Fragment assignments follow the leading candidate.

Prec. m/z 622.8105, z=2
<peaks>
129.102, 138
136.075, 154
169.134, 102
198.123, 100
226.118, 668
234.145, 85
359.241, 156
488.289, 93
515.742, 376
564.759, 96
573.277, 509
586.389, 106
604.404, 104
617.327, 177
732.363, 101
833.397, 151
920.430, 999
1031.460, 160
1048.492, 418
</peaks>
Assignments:
m/z 359.241: y3 +LRA
m/z 488.289: y4 +E
m/z 617.327: y5 +E
m/z 732.363: y6 +D
m/z 833.397: y7 +T
m/z 920.430: y8 +S
m/z 1048.492: y9 +Q
m/z 573.277: y10++ +P
m/z 1031.460: y9-NH3
m/z 515.742: y9-H2O++
m/z 564.759: y10-NH3++
m/z 169.134: a2
m/z 198.123: int. PQ-CO
m/z 226.118: int. PQ
First choice: VPQSTDEELRA
Confidence: confident, 99%
Other candidates: -
Modified residues: none; Chemical formula: C51H85N15O21; Calculated monoisotopic mass: 1243.6044 Da; Bond coverage: 8 of 10; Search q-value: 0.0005; From protein: methylmalonate-semialdehyde dehydrogenase (CoA acylating) (AFUA_4G12870, Q4WQH7); Measured neutral mass: 1243.606 Da; Specificity: one end was not made by the enzyme

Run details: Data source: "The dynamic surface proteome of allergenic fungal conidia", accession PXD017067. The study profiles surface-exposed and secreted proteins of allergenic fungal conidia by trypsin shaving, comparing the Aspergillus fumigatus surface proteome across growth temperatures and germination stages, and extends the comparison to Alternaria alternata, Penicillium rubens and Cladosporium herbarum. Conditions of this sample: material: resting conidia. The protease here was trypsin. Which instrument? Q Exactive.